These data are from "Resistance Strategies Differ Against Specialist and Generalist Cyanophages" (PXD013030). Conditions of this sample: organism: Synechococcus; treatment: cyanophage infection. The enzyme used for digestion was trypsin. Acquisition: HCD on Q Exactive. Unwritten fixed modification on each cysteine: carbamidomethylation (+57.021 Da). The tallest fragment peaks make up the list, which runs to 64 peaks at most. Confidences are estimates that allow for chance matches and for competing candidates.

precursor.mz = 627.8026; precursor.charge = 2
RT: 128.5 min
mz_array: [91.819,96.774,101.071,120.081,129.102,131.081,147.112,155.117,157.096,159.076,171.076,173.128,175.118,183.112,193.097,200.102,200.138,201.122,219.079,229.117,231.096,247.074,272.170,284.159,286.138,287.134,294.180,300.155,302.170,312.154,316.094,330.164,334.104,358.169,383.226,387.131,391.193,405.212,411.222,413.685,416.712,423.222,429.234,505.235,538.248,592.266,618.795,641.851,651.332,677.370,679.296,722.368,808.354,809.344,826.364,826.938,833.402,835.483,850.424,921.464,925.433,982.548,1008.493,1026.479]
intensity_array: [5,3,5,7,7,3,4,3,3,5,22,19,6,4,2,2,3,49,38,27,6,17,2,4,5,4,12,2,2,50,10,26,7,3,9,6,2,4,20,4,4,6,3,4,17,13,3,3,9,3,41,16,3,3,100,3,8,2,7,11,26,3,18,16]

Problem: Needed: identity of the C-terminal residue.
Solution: Arginine, symbol R.

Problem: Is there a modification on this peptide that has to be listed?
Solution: No, none.

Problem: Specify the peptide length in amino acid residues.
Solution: 11 residues.

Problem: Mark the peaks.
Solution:
| m/z | ion |
|---|---|
| 175.118 | y1 |
| 391.193 | y3 |
| 505.235 | y4 |
| 592.266 | y5 |
| 679.296 | y6 |
| 826.364 | y7 |
| 413.685 | y7++ |
| 925.433 | y8 |
| 1026.479 | y9 |
| 229.117 | b2 |
| 330.164 | b3 |
| 429.234 | b4 |
| 287.134 | y2-NH3 |
| 808.354 | y7-H2O |
| 809.344 | y7-NH3 |
| 312.154 | b3-H2O |
| 411.222 | b4-H2O |
| 201.122 | a2 |
| 302.170 | a3 |
| 618.795 | prec-H2O++ |
| 120.081 | imm F |

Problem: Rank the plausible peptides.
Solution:
1. DLTVFSSNSER (prob. 99%)

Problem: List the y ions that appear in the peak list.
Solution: y1, y3, y4, y5, y6, y7, y8 and y9.

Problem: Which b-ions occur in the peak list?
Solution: b2, b3 and b4.